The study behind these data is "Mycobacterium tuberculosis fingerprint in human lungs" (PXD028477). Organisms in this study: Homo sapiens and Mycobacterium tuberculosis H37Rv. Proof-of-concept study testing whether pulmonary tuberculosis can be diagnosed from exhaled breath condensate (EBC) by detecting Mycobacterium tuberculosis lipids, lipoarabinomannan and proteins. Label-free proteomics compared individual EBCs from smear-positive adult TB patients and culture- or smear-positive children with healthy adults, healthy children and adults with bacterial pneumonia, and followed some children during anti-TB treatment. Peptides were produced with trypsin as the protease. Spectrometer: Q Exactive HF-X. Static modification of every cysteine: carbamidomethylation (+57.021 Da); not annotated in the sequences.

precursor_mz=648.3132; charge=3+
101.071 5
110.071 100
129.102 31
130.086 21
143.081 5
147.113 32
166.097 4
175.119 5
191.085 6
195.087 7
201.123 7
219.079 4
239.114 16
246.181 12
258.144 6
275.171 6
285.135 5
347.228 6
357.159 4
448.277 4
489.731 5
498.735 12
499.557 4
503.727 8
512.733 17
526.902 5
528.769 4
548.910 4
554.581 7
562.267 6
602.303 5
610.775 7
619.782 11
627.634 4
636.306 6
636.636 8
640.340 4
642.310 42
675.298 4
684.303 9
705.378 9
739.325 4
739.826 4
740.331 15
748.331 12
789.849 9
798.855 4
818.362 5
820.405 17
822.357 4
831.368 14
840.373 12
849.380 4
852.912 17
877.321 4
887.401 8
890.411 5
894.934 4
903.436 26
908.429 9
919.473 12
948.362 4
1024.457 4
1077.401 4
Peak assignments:
m/z 147.113: y1
m/z 246.181: y2
m/z 347.228: y3
m/z 448.277: y4
m/z 705.378: y6
m/z 820.405: y7
m/z 919.473: y8
m/z 528.769: y9++
m/z 602.303: y10++
m/z 852.912: y14++
m/z 903.436: y15++
m/z 239.114: b2
m/z 740.331: b6
m/z 887.401: b7
m/z 1024.457: b8
m/z 512.733: b8++
m/z 562.267: b9++
m/z 619.782: b10++
m/z 684.303: b11++
m/z 748.331: b12++
m/z 798.855: b13++
m/z 849.380: b14++
m/z 129.102: y1-H2O
m/z 130.086: y1-NH3
m/z 503.727: b8-H2O++
m/z 610.775: b10-H2O++
m/z 675.298: b11-H2O++
m/z 739.325: b12-H2O++
m/z 789.849: b13-H2O++
m/z 840.373: b14-H2O++
m/z 642.310: precursor-H2O+++
m/z 201.123: internal TV
m/z 285.135: internal FH
m/z 101.071: immonium Q
m/z 110.071: immonium H
m/z 739.826: b12-H2O++ isotope
Putative peptide: HTTERDFHVDEQTTVK
How sure: 0.99
Mods: none
Formula: C82H127N25O30
Bonds covered: 12 of 15
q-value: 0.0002
Protein match: Alpha-1-antiproteinase (SERPINA1, P34955)
Protein positions: 224-239